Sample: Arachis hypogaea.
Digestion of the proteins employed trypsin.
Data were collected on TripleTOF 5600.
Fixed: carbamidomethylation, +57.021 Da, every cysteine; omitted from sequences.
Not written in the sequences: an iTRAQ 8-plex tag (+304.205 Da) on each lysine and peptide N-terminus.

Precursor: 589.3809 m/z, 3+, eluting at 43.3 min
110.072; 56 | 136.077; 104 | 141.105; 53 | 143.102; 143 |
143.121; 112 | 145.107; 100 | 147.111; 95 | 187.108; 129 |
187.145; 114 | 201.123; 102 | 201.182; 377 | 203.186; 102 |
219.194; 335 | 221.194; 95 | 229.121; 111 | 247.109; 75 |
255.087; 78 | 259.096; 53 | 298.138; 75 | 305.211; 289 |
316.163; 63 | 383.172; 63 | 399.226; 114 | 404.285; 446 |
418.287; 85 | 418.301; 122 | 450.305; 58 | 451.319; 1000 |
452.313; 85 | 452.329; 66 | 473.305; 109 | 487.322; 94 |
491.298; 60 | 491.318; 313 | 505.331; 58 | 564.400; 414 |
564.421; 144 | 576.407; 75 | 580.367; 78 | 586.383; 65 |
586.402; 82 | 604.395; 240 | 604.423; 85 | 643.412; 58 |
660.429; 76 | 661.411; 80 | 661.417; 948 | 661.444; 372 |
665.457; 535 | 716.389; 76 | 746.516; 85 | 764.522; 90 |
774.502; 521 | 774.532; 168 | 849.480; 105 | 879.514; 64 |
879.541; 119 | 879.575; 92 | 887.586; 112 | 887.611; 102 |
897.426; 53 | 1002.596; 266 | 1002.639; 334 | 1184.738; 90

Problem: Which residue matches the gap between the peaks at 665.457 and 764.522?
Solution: The observed gap, 99.065, agrees with the residue mass of valine (V), 99.068.

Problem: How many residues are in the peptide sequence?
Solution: It contains 11 residues.

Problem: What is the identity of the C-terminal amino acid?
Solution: K = lysine.

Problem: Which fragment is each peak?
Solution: internal-SI = 201.123, whole tag = 305.211, internal-GILD = 399.226, b1+ = 404.285, y1+ = 451.319, b2-H2O+ = 473.305, b2+ = 491.318, y2+ = 564.400, a3+ = 576.407, b3-H2O+ = 586.383, b3+ = 604.395, b4-H2O+ = 643.412, b4+ = 661.417, y3+ = 665.457, y4-H2O+ = 746.516, y4+ = 764.522, b5+ = 774.502, y5+ = 879.541, b6+ = 887.586, b7+ = 1002.596, b9-H2O+ = 1184.738

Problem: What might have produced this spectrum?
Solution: VSIGILDVTLK - high, 99%

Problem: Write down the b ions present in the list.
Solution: b1, b2, b3, b4, b5, b6 and b7.

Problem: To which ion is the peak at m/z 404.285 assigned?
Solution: m/z 404.285 corresponds to b1+, i.e. the first residue (V), charge 1+.

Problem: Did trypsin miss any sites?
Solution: None present.

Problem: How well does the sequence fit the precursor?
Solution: The expected m/z is 589.3798, making the error +1.9 ppm.